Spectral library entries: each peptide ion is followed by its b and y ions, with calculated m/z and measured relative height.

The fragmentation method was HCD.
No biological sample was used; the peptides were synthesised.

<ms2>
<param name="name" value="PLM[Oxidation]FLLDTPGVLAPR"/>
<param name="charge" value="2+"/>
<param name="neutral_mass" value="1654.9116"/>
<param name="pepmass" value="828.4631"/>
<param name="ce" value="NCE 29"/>
<mz>175.119 211.144 272.172 343.209 358.180 456.293 505.248 612.383 618.332 709.436 731.416 779.937 810.483 846.443 925.510 947.491 1038.594 1151.678 1298.747 1445.782</mz>
<relInt>3.0 26.0 18.0 14.0 70.0 11.0 41.0 4.0 33.0 65.0 14.0 1.0 66.0 10.0 81.0 6.0 100.0 40.0 38.0 6.0</relInt>
<ann>"y1" "b2" "y2" "y3" "b3" "y4" "b4" "y6" "b5" "y7" "b6" "y14²⁺" "y8" "b7" "y9" "b8" "y10" "y11" "y12" "y13"</ann>
</ms2>

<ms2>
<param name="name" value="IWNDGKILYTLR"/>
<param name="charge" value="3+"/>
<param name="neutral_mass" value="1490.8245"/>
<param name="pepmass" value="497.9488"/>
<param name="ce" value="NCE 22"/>
<mz>276.661 300.171 389.251 389.745 414.214 470.766 482.303 529.241 539.816 552.314 596.838 665.398 689.878 714.357 778.482 827.441</mz>
<relInt>2.0 21.0 5.0 1.0 3.0 3.0 10.0 2.0 7.0 15.0 100.0 7.0 56.0 2.0 3.0 3.0</relInt>
<ann>"y4²⁺" "b2" "y3" "y6²⁺" "b3" "b8²⁺" "y8²⁺" "b4" "y9²⁺" "y4" "y10²⁺" "y5" "y11²⁺" "b6" "y6" "b7"</ann>
</ms2>

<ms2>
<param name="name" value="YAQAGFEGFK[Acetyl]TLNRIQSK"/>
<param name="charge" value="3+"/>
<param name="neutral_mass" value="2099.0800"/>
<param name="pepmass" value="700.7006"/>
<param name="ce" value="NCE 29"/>
<mz>147.113 234.145 235.108 362.203 363.166 434.203 475.287 565.338 631.389 638.872 667.383 731.904 745.432 805.438 833.949 858.516 869.468 933.497 959.563 969.016 1129.669 1276.737 1333.759</mz>
<relInt>8.0 13.0 31.0 7.0 30.0 7.0 2.0 9.0 3.0 7.0 48.0 41.0 7.0 19.0 93.0 8.0 100.0 26.0 22.0 21.0 7.0 3.0 7.0</relInt>
<ann>"y1" "y2" "b2" "y3" "b3" "b4" "y4" "y9²⁺" "y5" "y10²⁺" "y11²⁺" "y12²⁺" "y6" "y13²⁺" "y14²⁺" "y7" "y15²⁺" "y16²⁺" "y8" "y17²⁺" "y9" "y10" "y11"</ann>
</ms2>